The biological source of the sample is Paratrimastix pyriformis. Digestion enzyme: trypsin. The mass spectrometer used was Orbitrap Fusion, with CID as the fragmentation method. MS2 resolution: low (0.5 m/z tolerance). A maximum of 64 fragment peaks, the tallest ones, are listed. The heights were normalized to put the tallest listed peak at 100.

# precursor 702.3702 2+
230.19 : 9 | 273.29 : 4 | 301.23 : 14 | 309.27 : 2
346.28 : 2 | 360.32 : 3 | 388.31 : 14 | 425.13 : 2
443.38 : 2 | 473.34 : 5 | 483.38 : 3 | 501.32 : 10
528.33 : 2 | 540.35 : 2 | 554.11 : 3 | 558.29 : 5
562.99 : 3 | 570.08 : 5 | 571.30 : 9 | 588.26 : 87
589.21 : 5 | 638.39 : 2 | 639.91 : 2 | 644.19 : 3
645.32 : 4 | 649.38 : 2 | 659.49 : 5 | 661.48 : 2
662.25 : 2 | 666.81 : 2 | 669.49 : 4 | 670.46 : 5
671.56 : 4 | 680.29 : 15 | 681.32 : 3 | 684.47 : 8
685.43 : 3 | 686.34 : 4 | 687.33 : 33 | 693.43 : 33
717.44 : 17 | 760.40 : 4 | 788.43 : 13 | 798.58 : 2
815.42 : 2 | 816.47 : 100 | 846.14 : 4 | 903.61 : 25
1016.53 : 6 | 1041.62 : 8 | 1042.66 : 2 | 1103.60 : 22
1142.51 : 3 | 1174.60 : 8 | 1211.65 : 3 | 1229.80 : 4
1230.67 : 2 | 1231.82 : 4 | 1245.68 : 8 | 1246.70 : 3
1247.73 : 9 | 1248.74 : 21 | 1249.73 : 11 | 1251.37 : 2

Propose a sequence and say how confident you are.
1. [TMT6plex]-ASLGEEPQTSR [almost certain, 99%]

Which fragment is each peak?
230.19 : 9 ? | 273.29 : 4 a1 | 301.23 : 14 b1 | 309.27 : 2 ?
346.28 : 2 y3-NH3 | 360.32 : 3 a2 | 388.31 : 14 b2 | 425.13 : 2 ?
443.38 : 2 ? | 473.34 : 5 ? | 483.38 : 3 b3-H2O | 501.32 : 10 b3
528.33 : 2 ? | 540.35 : 2 b4-H2O | 554.11 : 3 ? | 558.29 : 5 b4
562.99 : 3 ? | 570.08 : 5 ? | 571.30 : 9 y5-NH3 | 588.26 : 87 y5
589.21 : 5 y5 M+1 | 638.39 : 2 ? | 639.91 : 2 ? | 644.19 : 3 ?
645.32 : 4 ? | 649.38 : 2 ? | 659.49 : 5 a5 | 661.48 : 2 ?
662.25 : 2 ? | 666.81 : 2 ? | 669.49 : 4 b5-H2O | 670.46 : 5 ?
671.56 : 4 ? | 680.29 : 15 ? | 681.32 : 3 ? | 684.47 : 8 ?
685.43 : 3 ? | 686.34 : 4 ? | 687.33 : 33 b5 | 693.43 : 33 p-H2O^2
717.44 : 17 y6 | 760.40 : 4 ? | 788.43 : 13 a6 | 798.58 : 2 b6-H2O
815.42 : 2 ? | 816.47 : 100 b6 | 846.14 : 4 ? | 903.61 : 25 y8
1016.53 : 6 y9 | 1041.62 : 8 b8 | 1042.66 : 2 b8 M+1 | 1103.60 : 22 y10
1142.51 : 3 b9 | 1174.60 : 8 ? | 1211.65 : 3 b10-H2O | 1229.80 : 4 b10
1230.67 : 2 b10 M+1 | 1231.82 : 4 ? | 1245.68 : 8 ? | 1246.70 : 3 ?
1247.73 : 9 ? | 1248.74 : 21 ? | 1249.73 : 11 ? | 1251.37 : 2 ?

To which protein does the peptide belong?
Microfibrillar-associated protein 1 (PAPYR_4152, A0ABQ8UKL8), residues 73 to 83.

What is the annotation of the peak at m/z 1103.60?
The ion y10 accounts for m/z 1103.60: the last 10 residues (SLGEEPQTSR), charge 1+.